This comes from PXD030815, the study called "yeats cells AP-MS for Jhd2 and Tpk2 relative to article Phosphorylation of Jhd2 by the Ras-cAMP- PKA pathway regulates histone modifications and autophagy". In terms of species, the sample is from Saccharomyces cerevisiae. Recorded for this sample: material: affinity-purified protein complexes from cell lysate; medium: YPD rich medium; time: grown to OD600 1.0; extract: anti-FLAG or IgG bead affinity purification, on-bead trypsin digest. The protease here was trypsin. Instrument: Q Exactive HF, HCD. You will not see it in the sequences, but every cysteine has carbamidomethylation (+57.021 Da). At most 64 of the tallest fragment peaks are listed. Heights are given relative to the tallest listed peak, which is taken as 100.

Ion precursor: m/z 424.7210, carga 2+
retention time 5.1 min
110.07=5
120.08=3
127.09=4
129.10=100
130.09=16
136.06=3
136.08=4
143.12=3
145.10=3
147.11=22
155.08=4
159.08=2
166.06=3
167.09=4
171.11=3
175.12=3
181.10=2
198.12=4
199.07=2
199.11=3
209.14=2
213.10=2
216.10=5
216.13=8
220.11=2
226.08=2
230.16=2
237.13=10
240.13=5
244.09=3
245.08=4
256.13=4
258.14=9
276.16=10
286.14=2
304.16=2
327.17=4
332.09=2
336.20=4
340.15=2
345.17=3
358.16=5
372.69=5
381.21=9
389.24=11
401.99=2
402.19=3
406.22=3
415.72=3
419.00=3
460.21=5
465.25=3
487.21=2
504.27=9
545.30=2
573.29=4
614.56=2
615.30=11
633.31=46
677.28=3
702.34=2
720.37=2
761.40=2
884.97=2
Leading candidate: SKEDIEK 75%; SKEDLEK 25%
Measured neutral mass: 847.427 Da
Explained peaks, taking the likeliest candidate: y1-H2O = 129.10; y1-NH3 = 130.09; y1 = 147.11; b2-H2O = 198.12; b2-NH3 = 199.11; b2 = 216.13; int ED = 245.08; y2-H2O = 258.14; y2 = 276.16; b3-H2O = 327.17; int EDI-H2O = 340.15; b3 = 345.17; int EDI = 358.16; y6-NH3++ = 372.69; y6++ = 381.21; y3 = 389.24; precursor-H2O++ = 415.72; b4 = 460.21; y4 = 504.27; a5 = 545.30; b5 = 573.29; y5-H2O = 615.30; y5 = 633.31; b6 = 702.34; y6 = 761.40